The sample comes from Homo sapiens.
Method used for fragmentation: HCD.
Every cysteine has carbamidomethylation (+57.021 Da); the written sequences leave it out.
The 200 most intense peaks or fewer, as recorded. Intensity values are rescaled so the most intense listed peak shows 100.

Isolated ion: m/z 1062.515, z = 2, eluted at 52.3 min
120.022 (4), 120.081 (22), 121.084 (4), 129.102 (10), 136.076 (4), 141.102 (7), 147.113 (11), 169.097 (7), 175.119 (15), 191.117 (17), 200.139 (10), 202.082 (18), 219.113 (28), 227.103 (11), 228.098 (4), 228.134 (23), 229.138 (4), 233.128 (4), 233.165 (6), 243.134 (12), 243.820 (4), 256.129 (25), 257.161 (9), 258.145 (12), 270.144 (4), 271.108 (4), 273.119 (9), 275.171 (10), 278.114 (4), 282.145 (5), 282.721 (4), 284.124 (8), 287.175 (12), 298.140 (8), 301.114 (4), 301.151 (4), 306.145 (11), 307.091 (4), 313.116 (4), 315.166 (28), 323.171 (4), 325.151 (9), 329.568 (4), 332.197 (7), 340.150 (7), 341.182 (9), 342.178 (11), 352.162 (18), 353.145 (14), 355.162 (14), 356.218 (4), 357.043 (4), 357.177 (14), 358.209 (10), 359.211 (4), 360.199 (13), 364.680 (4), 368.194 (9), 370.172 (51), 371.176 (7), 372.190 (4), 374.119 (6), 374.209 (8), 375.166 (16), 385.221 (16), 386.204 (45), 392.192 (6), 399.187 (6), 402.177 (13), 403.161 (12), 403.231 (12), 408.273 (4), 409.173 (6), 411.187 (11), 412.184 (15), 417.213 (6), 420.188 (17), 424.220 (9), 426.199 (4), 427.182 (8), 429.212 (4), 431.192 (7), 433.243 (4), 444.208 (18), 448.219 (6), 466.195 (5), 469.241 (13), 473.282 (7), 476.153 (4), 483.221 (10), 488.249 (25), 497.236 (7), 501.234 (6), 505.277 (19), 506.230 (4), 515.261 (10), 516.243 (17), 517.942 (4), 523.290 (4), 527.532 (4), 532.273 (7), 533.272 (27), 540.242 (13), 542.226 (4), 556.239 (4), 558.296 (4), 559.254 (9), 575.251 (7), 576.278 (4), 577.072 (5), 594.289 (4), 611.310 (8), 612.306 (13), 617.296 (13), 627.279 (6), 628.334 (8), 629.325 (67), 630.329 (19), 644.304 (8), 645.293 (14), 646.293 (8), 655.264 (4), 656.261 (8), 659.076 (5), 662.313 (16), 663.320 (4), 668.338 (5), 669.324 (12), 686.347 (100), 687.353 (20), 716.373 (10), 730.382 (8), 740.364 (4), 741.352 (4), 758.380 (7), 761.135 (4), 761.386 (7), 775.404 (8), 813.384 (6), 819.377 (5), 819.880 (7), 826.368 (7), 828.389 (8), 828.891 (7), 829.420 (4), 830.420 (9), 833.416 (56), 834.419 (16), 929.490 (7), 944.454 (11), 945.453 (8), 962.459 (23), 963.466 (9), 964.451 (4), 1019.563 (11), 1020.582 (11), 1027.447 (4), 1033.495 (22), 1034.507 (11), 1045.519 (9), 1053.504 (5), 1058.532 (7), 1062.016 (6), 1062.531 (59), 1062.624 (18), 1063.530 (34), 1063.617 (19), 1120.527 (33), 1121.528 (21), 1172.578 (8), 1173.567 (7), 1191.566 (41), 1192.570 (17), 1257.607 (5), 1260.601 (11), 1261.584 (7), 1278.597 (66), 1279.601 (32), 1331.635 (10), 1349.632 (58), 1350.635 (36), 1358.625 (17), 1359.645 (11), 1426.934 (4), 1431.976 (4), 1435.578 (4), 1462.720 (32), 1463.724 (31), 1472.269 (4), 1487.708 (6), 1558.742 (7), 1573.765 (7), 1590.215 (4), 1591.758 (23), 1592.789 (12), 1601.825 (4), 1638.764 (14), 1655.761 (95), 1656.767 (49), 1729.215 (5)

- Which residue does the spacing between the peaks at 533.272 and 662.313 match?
  The peaks are 129.041 apart, matching glutamate (E) with residue mass 129.043.

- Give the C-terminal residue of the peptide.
  Lysine, symbol K.

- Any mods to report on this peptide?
  No reportable modification.

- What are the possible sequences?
  FASNLELASASAEFGPEQQK
Confidence in the match: 99%

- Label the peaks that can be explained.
  120.081 imm. F; 121.084 imm. F M+1; 129.102 y1-H2O; 147.113 y1; 191.117 a2; 200.139 internal NL-CO; 202.082 internal SN; 219.113 b2; 227.103 internal PE; 228.134 internal NL; 229.138 internal NL M+1; 243.134 internal LE; 257.161 y2-H2O; 258.145 y2-NH3; 273.119 internal ASN; 275.171 y2; 284.124 internal GPE; 306.145 b3; 315.166 internal SNL; 355.162 internal PEQ; 356.218 internal LEL; 357.177 internal NLE; 385.221 y3-H2O; 386.204 y3-NH3; 392.192 a4; 402.177 b4-H2O; 403.161 b4-NH3; 403.231 y3; 412.184 internal GPEQ; 420.188 b4; 431.192 internal EFGP; 444.208 internal SNLE; 483.221 internal PEQQ; 505.277 a5; 515.261 b5-H2O; 516.243 b5-NH3; 532.273 y4; 533.272 b5; 611.310 y5-H2O; 629.325 y5; 630.329 y5 M+1; 644.304 b6-H2O; 645.293 b6-NH3; 646.293 b6-NH3 M+1; 662.313 b6; 663.320 b6 M+1; 668.338 y6-H2O; 669.324 y6-NH3; 686.347 y6; 687.353 y6 M+1; 775.404 b7; 833.416 y7; 834.419 y7 M+1; 944.454 y8-H2O; 945.453 y8-H2O M+1; 962.459 y8; 963.466 y8 M+1; 1033.495 y9; 1034.507 y9 M+1; 1053.504 precursor-H2O^2; 1120.527 y10; 1121.528 y10 M+1; 1191.566 y11; 1192.570 y11 M+1; 1278.597 y12; 1279.601 y12 M+1; 1331.635 y13-H2O; 1349.632 y13; 1350.635 y13 M+1; 1462.720 y14; 1463.724 y14 M+1; 1591.758 y15

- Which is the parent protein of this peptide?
  Ubiquitin-like modifier-activating enzyme 7 (UBA7, P41226), residues 769 to 788.

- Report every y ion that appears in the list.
  y1, y2, y3, y4, y5, y6, y7, y8, y9, y10, y11, y12, y13, y14 and y15.